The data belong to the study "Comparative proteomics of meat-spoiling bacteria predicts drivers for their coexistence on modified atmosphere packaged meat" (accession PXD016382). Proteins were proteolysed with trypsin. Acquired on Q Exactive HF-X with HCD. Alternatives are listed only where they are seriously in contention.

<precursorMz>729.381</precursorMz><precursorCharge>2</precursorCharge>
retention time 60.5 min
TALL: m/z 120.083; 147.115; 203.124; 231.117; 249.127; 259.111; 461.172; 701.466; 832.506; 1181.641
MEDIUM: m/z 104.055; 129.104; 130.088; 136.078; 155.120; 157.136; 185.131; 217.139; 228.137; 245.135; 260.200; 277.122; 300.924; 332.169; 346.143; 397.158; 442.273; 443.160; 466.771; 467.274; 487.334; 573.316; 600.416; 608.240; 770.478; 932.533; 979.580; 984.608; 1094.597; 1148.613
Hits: {"EFSDFMTINIIK": "99%"}
Bonds covered: 9 of 11
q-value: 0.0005
Measured neutral mass: 1456.747 Da
Fragment annotation: a2+ = 249.127 | y6+ = 701.466 | y7+ = 832.506 | imm F = 120.083 | y10+ = 1181.641 | b4-H2O+ = 461.172 | b2-H2O+ = 259.111 | y1+ = 147.115 | y4+ = 487.334 | y2+ = 260.200 | y8+ = 979.580 | internal-IN = 228.137 | y5+ = 600.416 | b2+ = 277.122 | y9+ = 1094.597 | b3-H2O+ = 346.143 | y1-H2O+ = 129.104 | y1-NH3+ = 130.088 | imm M = 104.055 | b5-H2O+ = 608.240 | internal-TINI = 442.273